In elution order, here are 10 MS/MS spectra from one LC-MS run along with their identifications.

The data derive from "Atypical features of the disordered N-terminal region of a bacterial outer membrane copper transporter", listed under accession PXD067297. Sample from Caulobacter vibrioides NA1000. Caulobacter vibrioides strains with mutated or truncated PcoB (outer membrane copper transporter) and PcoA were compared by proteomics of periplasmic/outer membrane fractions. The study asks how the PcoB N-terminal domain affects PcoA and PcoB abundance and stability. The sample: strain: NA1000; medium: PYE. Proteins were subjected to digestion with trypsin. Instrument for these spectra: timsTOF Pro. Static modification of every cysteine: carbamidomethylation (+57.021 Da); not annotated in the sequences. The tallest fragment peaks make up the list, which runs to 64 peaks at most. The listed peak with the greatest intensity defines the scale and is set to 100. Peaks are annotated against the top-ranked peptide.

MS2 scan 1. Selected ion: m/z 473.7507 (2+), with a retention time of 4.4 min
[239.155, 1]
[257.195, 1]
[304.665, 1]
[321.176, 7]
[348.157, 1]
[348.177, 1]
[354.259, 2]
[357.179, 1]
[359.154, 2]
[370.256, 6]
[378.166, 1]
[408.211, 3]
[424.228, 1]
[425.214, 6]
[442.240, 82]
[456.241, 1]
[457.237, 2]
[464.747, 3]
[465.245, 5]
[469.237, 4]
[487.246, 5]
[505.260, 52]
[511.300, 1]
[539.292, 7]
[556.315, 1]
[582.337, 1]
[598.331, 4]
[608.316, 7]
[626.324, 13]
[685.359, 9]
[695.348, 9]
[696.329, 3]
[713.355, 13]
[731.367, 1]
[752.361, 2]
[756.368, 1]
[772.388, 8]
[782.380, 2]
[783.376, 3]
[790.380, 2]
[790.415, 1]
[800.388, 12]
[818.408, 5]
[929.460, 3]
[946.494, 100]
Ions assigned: 321.176 [y3 +SSK]; 408.211 [y4 +S]; 505.260 [y5 +P]; 442.240 [b4]; 539.292 [b5 +P]; 626.324 [b6 +S]; 713.355 [b7 +S]; 357.179 [b7(2+)]; 800.388 [b8 +S]; 487.246 [y5-H2O]; 772.388 [y8-H2O]; 424.228 [b4-H2O]; 425.214 [b4-NH3]; 608.316 [b6-H2O]; 695.348 [b7-H2O]; 696.329 [b7-NH3]; 348.177 [b7-H2O(2+)]; 782.380 [b8-H2O]; 511.300 [a5]; 598.331 [a6]; 685.359 [a7]; 464.747 [parent-H2O(2+)]; 946.494 [parent]; 359.154 [int. PSSS]
Top hit: RVADPSSSK 99%
Mods: none
Calculated mass: 945.4880 Da
Precursor error: -1.2 ppm
Bonds covered: 5 of 8
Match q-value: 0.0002
Protein: TonB-dependent receptor (CCNA_00028, A0A0H3C5S7)
Protein positions: 64-72

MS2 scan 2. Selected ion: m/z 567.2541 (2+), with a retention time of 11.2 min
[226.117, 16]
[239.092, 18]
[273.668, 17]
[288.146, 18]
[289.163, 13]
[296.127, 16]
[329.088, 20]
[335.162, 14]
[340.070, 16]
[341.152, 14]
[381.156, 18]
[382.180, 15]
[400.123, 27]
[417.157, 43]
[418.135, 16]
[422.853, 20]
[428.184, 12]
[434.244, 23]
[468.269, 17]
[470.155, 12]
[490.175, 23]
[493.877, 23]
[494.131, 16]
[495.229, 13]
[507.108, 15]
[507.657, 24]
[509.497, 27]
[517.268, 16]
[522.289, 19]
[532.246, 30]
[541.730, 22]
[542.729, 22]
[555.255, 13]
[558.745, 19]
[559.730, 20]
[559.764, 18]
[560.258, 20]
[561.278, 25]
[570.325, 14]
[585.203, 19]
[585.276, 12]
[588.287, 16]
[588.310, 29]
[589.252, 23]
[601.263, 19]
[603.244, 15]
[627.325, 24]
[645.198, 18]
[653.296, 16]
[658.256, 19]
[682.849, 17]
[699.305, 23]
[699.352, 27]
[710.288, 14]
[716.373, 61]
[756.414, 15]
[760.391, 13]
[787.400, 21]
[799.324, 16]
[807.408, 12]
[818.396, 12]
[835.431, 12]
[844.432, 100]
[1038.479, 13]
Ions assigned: 289.163 [y2 +NR]; 588.310 [y5 +GLE]; 716.373 [y6 +Q]; 787.400 [y7 +A]; 844.432 [y8 +G]; 418.135 [b4]; 699.352 [y6-NH3]; 329.088 [b3-H2O]; 400.123 [b4-H2O]; 585.203 [b6-H2O]; 558.745 [parent-NH3(2+)]; 417.157 [int. CGAQ]
Top hit: ECGAQGLENR 99%
Mods: only the fixed ones
Calculated mass: 1132.4931 Da
Precursor error: +0.5 ppm
Bonds covered: 5 of 9
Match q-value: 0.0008
Protein: Beta/gamma crystallin family protein (CCNA_01076, A0A0H3C6F3)
Protein positions: 77-86

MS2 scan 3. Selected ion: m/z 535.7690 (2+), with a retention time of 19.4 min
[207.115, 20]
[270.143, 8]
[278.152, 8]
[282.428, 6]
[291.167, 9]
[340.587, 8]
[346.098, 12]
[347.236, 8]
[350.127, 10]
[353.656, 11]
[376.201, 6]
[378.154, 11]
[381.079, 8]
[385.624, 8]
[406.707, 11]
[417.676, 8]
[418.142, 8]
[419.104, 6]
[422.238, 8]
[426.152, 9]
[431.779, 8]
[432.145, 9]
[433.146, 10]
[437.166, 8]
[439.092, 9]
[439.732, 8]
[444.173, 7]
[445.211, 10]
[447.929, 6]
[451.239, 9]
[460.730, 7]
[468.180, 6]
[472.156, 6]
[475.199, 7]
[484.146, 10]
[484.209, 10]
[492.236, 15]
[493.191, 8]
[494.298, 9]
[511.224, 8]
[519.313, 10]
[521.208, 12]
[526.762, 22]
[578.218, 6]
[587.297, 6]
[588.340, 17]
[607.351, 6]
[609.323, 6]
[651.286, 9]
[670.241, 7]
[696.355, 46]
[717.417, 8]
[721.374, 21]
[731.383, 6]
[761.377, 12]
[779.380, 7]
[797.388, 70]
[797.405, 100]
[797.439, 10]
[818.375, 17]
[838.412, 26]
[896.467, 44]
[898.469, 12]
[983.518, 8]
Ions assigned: 494.298 [y4]; 609.323 [y5 +D]; 696.355 [y6 +S]; 797.405 [y7 +T]; 896.467 [y8 +V]; 983.518 [y9 +S]; 439.732 [y8-H2O(2+)]; 526.762 [parent-H2O(2+)]; 437.166 [int. SDYA]
Top hit: SSVTSDYALK 99%
Mods: none
Calculated mass: 1069.5292 Da
Precursor error: -5.3 ppm
Bonds covered: 6 of 9
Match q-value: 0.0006
Protein: TonB-dependent receptor (CCNA_00827, A0A0H3C7W6)
Protein positions: 359-368

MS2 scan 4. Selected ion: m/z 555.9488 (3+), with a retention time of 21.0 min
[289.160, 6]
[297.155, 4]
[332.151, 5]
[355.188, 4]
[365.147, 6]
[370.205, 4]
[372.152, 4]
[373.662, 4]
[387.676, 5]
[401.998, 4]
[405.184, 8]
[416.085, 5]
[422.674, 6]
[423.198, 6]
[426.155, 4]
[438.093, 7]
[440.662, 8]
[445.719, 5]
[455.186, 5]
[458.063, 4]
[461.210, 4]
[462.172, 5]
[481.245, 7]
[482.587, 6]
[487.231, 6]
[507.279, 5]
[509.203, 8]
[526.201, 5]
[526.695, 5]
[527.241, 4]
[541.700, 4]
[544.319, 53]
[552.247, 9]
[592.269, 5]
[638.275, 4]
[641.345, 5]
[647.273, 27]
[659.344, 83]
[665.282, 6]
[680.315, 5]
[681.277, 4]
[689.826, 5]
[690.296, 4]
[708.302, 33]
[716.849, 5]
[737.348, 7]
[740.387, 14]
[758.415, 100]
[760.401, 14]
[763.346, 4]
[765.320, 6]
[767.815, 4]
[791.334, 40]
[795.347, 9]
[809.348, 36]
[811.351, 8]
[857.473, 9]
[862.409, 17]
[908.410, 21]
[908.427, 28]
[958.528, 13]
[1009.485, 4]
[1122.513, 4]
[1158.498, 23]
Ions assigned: 544.319 [y5]; 659.344 [y6 +D]; 758.415 [y7 +V]; 857.473 [y8 +V]; 958.528 [y9 +T]; 509.203 [b6]; 708.302 [b8 +AQ]; 809.348 [b9 +T]; 405.184 [b9(2+)]; 908.427 [b10 +V]; 1122.513 [b12 +VD]; 689.826 [b15(2+) +ANA]; 641.345 [y6-H2O]; 690.296 [b8-H2O]; 791.334 [b9-H2O]; 737.348 [b16-H2O(2+)]; 370.205 [int. ANAL]; 372.152 [int. DGAQ]
Top hit: GAAHDGAQTVVDANALR 90%
Mods: none
Calculated mass: 1664.8230 Da
Precursor error: +0.9 ppm
Bonds covered: 7 of 16
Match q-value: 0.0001
Protein: PspA/IM30 family regulatory protein (CCNA_02447, A0A0H3CC43)
Protein positions: 13-29

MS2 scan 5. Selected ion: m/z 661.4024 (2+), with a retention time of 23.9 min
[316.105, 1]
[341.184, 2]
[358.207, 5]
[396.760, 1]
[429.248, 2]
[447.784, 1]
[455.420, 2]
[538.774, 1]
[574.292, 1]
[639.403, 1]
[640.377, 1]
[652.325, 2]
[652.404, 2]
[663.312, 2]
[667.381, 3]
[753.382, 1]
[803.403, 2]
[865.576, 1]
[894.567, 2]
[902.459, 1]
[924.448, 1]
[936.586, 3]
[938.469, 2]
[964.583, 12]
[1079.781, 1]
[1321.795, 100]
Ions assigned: 358.207 [y3 +PNK]; 429.248 [y4 +A]; 936.586 [y9]; 667.381 [b6]; 964.583 [b9 +ILA]; 341.184 [y3-NH3]; 652.404 [parent-H2O(2+)]; 1321.795 [parent]
Top hit: TQRPALILAPNK 90%
Mods: none
Calculated mass: 1320.7878 Da
Precursor error: +1.9 ppm
Bonds covered: 4 of 11
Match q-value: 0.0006
Protein: UvrABC system protein B (uvrB, A0A0H3CCA9)
Protein positions: 98-109

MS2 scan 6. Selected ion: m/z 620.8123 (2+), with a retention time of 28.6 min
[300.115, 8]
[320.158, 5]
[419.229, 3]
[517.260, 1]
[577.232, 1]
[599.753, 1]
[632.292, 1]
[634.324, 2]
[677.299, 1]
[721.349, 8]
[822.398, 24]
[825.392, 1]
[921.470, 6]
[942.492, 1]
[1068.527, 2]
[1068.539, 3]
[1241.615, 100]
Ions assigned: 634.324 [y5]; 721.349 [y6 +S]; 822.398 [y7 +T]; 921.470 [y8 +V]; 1068.539 [y9 +F]; 320.158 [b3 +TAF]; 419.229 [b4 +V]
Top hit: TAFVTSCDIVK 99%
Mods: only the fixed ones
Calculated mass: 1239.6169 Da
Precursor error: -5.5 ppm
Bonds covered: 5 of 10
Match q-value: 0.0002
Protein: Major facilitator superfamily transporter (CCNA_00025, A0A0H3C3L7)
Protein positions: 368-378

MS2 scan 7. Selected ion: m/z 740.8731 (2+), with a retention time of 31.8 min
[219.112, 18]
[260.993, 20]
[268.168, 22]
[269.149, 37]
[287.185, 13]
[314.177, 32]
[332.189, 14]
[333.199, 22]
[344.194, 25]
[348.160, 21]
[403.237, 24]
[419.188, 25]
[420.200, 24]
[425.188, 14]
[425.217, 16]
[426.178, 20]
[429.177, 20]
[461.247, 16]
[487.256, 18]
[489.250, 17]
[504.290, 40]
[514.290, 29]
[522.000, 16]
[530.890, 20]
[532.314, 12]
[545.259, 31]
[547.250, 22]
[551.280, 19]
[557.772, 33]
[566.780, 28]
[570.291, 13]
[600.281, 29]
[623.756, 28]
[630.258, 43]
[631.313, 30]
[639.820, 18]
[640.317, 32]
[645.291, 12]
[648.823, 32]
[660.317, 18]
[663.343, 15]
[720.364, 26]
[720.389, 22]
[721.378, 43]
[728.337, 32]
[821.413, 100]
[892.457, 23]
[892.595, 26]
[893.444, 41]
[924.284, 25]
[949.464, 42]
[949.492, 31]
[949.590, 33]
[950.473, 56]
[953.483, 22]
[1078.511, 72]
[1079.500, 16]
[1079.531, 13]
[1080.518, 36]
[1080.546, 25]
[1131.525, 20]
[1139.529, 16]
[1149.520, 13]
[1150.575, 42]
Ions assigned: 332.189 [y4]; 532.314 [y6 +TV]; 663.343 [y7 +M]; 720.364 [y8 +G]; 821.413 [y9 +T]; 892.457 [y10 +A]; 1078.511 [y12 +EG]; 648.823 [y14(2+) +FA]; 403.237 [b4]; 949.464 [b10]; 514.290 [y6-H2O]; 1131.525 [y13-H2O]; 566.780 [y13-NH3(2+)]; 639.820 [y14-H2O(2+)]; 419.188 [int. AFAE]
Top hit: LAFAEGATGMTVAGGK 99%
Mods: none
Calculated mass: 1479.7392 Da
Precursor error: -5.1 ppm
Bonds covered: 8 of 15
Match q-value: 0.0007
Protein: Translocation and assembly module TamB C-terminal domain-containing protein (CCNA_01676, A0A0H3C8I6)
Protein positions: 1306-1321

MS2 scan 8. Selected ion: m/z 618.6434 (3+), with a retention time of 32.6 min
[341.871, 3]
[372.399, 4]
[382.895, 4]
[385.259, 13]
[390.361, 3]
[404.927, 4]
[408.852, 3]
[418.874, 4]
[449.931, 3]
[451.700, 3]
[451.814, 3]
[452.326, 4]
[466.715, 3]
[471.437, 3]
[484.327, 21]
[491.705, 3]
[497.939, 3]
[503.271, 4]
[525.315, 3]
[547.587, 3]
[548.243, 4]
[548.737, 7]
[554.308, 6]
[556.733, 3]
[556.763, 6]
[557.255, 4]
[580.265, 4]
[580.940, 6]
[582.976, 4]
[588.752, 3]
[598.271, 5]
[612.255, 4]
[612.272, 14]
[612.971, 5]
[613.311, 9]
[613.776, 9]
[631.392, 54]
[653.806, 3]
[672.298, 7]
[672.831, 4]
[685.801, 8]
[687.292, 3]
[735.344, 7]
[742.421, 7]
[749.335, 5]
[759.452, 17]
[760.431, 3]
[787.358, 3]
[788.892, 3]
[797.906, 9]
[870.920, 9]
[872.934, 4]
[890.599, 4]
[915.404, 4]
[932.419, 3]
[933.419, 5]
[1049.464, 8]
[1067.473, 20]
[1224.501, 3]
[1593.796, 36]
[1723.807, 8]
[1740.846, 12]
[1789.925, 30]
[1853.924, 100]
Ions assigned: 385.259 [y3 +PIR]; 484.327 [y4 +V]; 631.392 [y5 +F]; 759.452 [y6 +Q]; 1593.796 [y13]; 1740.846 [y14 +M(ox)]; 870.920 [y14(2+)]; 932.419 [b8]; 466.715 [b8(2+)]; 548.243 [b9(2+) +Y]; 612.272 [b10(2+) +Q]; 685.801 [b11(2+) +F]; 735.344 [b12(2+) +V]; 742.421 [y6-NH3]; 788.892 [y13-NH3(2+)]; 1723.807 [y14-NH3]; 915.404 [b8-NH3]; 612.971 [parent-NH3(3+)]; 1853.924 [parent]
Top hit: LM(ox)DDRTPSYQFVPIR 99%
Mods: oxidation on M2
Calculated mass: 1852.9142 Da
Precursor error: -3.1 ppm
Bonds covered: 7 of 14
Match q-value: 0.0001
Protein: TonB-dependent receptor (CCNA_03248, A0A0H3CB68)
Protein positions: 258-272

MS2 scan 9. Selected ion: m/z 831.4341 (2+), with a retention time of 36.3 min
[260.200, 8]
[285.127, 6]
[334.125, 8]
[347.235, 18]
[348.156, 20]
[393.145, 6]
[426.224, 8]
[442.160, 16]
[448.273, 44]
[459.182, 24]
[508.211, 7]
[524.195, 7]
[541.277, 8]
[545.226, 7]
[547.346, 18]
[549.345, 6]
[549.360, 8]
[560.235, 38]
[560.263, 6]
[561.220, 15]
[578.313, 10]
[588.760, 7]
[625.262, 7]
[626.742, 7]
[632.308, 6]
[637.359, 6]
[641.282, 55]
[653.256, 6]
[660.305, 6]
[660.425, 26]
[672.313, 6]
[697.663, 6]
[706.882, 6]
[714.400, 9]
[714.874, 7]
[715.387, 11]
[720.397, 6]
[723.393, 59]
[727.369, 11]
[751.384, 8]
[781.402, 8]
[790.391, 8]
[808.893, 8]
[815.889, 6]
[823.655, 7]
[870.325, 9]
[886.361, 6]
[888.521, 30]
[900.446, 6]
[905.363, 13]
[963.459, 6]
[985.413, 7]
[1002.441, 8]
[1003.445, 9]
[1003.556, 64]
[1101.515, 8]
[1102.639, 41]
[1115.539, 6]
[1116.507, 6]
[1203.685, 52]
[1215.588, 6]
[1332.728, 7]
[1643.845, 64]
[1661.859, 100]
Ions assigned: 260.200 [y2 +IK]; 347.235 [y3 +S]; 448.273 [y4 +T]; 547.346 [y5 +V]; 660.425 [y6 +I]; 1003.556 [y9 +DEV]; 1102.639 [y10 +V]; 1203.685 [y11 +T]; 723.393 [y13(2+) +NQ]; 459.182 [b4]; 560.235 [b5 +T]; 1002.441 [b9]; 1115.539 [b10 +I]; 714.400 [y13-H2O(2+)]; 714.874 [y13-NH3(2+)]; 442.160 [b4-NH3]; 641.282 [b6-H2O]; 985.413 [b9-NH3]; 1661.859 [parent]; 1003.445 [b9 iso1]
Top hit: SENQTVDEVIVTSIK 99%
Mods: none
Calculated mass: 1660.8519 Da
Precursor error: +1.0 ppm
Bonds covered: 9 of 14
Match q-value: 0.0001
Protein: TonB-dependent receptor (CCNA_02895, A0A0H3CBQ7)
Protein positions: 45-59

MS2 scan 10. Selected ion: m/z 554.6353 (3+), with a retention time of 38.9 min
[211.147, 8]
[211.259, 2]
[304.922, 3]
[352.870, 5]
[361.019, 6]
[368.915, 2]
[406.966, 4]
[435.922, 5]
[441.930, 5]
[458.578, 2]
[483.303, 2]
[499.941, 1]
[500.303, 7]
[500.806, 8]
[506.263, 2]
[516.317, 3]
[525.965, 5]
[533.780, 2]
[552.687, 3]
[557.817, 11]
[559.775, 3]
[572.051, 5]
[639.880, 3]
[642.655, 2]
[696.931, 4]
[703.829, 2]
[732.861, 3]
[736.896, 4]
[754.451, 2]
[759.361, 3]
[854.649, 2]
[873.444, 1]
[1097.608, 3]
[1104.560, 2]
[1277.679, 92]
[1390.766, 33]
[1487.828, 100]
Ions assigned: 516.317 [y4]; 500.303 [y8(2+)]; 557.817 [y9(2+) +D]; 1277.679 [y10 +Y]; 1390.766 [y11 +L]; 1487.828 [y12 +P]; 754.451 [y6-NH3]; 1097.608 [y9-NH3]; 500.806 [y8(2+) iso1]
Top hit: SSPLYDLDRVEVLR 90%
Mods: none
Calculated mass: 1660.8784 Da
Precursor error: +3.4 ppm
Bonds covered: 6 of 13
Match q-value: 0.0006
Protein: TonB-dependent receptor (CCNA_02048, A0A0H3C9P0)
Protein positions: 134-147